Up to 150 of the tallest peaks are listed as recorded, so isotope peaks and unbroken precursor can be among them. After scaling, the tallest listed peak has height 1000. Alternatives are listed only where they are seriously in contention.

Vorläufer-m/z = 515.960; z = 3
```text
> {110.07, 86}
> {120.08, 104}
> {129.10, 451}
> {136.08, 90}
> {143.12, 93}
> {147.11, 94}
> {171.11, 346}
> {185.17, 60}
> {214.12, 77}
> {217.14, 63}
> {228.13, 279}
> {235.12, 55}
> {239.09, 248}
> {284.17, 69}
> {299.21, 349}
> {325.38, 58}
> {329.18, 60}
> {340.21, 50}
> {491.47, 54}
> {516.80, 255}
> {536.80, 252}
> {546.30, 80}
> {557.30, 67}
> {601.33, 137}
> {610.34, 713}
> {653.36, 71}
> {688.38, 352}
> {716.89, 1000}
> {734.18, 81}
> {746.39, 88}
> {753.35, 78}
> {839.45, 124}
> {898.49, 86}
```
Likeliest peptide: LGGVFAVRPNPGPHK (almost certain)
Modified residues: none
Chemical formula: C71H112N22O17
Share of listed intensity explained: 67%
Backbone bonds with an ion: 8 of 14
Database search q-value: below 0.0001
Protein match: Small ribosomal subunit protein eS4 (rps-4, Q9N3X2)
Taxon: Caenorhabditis elegans
Neutral mass: 1544.858 Da
Order taken from the database: A6-R8, P9-P13
Fragment matches:
ion	m/z
y1 +K	147.11
y2 +H	284.17
y7	746.39
y10++ +AVR	536.80
y11++ +F	610.34
y13++ +GV	688.38
y14++ +G	716.89
b2 +LG	171.11
b3 +G	228.13
y1-H2O	129.10
a2	143.12
internal GGV	214.12
internal PH	235.12
imm. H	110.07
imm. F	120.08

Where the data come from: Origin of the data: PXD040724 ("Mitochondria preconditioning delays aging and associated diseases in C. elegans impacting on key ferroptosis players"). Material from Caenorhabditis elegans was analysed. The sample: material: whole worms; extract: tryptic digest of worm lysate. The digesting enzyme was trypsin. The spectra were recorded on Q Exactive.